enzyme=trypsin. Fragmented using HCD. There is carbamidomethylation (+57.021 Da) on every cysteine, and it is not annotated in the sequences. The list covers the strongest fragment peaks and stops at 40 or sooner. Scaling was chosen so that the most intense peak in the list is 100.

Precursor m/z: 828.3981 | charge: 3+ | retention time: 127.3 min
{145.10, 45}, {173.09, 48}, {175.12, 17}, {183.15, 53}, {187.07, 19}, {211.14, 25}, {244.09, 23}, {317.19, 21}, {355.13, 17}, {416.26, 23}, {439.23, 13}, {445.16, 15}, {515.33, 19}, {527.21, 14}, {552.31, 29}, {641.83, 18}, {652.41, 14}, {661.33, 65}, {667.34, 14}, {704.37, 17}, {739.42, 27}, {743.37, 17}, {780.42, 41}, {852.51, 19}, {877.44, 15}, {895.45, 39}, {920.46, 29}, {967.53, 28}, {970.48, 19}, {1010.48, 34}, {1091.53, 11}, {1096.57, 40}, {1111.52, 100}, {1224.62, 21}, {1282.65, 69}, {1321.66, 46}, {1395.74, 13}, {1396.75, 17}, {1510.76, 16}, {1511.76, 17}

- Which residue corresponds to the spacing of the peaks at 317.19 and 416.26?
  Gap of 99.07 observed, consistent with residue mass 99.07 for valine (V).

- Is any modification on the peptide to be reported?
  None to report.

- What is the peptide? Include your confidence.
  TAEGGEVSNQDIWEDLSHVVAAR (secure, 99%)

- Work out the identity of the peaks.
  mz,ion
145.10,a(2)
173.09,b(2)
175.12,y(1)
187.07,internal EG
244.09,internal QD
317.19,y(3)
416.26,y(4)
515.33,y(5)
527.21,b(6)-H2O
641.83,y(11)++
739.42,y(7)
852.51,y(8)
920.46,y(16)++
967.53,y(9)
1091.53,y(20)++
1096.57,y(10)
1282.65,y(11)
1395.74,y(12)
1396.75,y(12) M+1
1510.76,y(13)
1511.76,y(13) M+1
Probable co-eluting peptide: LGYPITDDLDIYTR [z=2] - y(3) 439.23, y(4) 552.31, y(5) 667.34, y(6) 780.42, y(7) 895.45, y(8) 1010.48, y(9) 1111.52, y(10) 1224.62, y(11) 1321.66